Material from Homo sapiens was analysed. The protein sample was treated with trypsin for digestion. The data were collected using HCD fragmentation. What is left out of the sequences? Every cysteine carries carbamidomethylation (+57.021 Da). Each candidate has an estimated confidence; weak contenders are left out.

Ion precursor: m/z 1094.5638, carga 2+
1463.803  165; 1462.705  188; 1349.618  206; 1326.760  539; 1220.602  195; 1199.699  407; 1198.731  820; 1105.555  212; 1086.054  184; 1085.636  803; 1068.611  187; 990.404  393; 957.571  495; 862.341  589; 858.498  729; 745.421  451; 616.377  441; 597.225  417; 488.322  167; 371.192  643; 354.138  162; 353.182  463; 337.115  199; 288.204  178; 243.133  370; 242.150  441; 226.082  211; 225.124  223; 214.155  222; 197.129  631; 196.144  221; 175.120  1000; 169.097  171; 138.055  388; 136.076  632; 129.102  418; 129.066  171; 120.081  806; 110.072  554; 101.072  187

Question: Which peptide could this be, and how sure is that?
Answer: (pyro)-QNQQDQHQIQVLEQSILR (99%)

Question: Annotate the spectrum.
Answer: 101.072 -> imm. Q, 110.072 -> imm. H, 175.120 -> y1, 214.155 -> int. QI-CO, 225.124 -> int. LE-H2O, 226.082 -> b2, 242.150 -> int. QI, 243.133 -> int. LE, 288.204 -> y2, 337.115 -> b3-NH3, 353.182 -> int. LEQ-H2O, 354.138 -> b3, 371.192 -> int. LEQ, 488.322 -> y4, 597.225 -> b5, 616.377 -> y5, 745.421 -> y6, 858.498 -> y7, 862.341 -> b7, 957.571 -> y8, 990.404 -> b8, 1068.611 -> y9-NH3, 1085.636 -> y9, 1086.054 -> parent-NH3++, 1198.731 -> y10, 1326.760 -> y11

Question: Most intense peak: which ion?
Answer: The peak at m/z 175.120 is the ion y1, which here means the last residue (R), charge 1+.

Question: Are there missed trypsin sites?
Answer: No missed cleavages.